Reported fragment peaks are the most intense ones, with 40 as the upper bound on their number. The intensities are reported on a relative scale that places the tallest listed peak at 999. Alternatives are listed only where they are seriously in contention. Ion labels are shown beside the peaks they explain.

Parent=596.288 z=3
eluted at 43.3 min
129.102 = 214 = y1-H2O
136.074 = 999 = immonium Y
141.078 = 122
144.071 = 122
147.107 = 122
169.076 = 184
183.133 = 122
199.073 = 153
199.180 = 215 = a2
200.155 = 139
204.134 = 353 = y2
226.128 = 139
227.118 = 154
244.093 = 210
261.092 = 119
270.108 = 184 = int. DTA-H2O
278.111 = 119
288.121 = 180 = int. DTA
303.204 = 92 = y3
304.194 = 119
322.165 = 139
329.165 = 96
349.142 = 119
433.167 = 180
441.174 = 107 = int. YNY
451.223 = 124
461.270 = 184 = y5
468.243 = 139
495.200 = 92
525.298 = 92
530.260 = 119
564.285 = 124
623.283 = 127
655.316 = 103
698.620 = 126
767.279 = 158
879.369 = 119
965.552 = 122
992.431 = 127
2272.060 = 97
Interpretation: LIDTAYNYENEGTVGK (confidence 60%)

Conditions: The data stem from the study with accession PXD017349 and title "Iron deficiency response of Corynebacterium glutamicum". Organism: Corynebacterium glutamicum ATCC 13032. Conditions of this sample: strain: ATCC 13032; genotype: wild type; material: cells; medium: glucose minimal medium; time: late exponential phase; treatment: regular iron; dose: 36 µM iron. The enzyme used for digestion was trypsin. What were the spectra measured on? TripleTOF 6600.